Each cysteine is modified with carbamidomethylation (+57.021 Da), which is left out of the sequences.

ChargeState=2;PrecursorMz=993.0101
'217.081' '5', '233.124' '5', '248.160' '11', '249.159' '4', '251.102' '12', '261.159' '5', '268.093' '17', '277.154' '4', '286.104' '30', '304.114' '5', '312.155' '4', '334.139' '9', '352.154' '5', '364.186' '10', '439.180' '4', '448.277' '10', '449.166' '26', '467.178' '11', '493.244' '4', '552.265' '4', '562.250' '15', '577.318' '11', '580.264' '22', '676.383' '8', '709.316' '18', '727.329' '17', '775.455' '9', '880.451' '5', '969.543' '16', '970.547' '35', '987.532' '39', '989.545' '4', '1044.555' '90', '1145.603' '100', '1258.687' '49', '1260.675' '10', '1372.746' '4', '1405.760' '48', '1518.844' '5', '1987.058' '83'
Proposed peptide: DTSYLFITGPDVVETVTK (firm, 99%)
Elemental formula: C90H141N19O31; Calculated mass: 1984.0041 Da; Precursor mass error: +0.8 ppm; Matched intensity: 74%; Cleavages seen: 13 of 17; Protein match: Propionyl-CoA carboxylase beta chain, mitochondrial (NEMVEDRAFT_v1g188859, A7SED5); Position in protein: 227-244; Organism: Nematostella vectensis; Precursor neutral mass: 1984.006 Da; Residues the ladder does not order: D1-T2, P10-D11, T15-V16, T17-K18
Ions assigned:
248.160	y2 +TK
448.277	y4 +TV
577.318	y5 +E
676.383	y6 +V
775.455	y7 +V
987.532	y9 +PD
1044.555	y10 +G
1145.603	y11 +T
1258.687	y12 +I
1405.760	y13 +F
1518.844	y14 +L
217.081	b2 +DT
304.114	b3 +S
467.178	b4 +Y
580.264	b5 +L
727.329	b6 +F
286.104	b3-18
449.166	b4-18
562.250	b5-18
709.316	b6-18
439.180	a4
552.265	a5
249.159	int(YL-28)
251.102	int(SY)
261.159	int(LF)
277.154	int(YL)
312.155	int(PDV)
364.186	int(SYL)

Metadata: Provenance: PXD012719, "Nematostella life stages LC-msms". Taxon: Nematostella vectensis. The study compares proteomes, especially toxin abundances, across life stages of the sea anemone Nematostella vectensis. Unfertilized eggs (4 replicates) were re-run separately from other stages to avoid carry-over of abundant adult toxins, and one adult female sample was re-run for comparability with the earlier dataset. Enzymatic digestion was performed using trypsin. The instrument used was Q Exactive. Processing: isotope clusters collapsed and converted to charge 1; other peaks left as measured.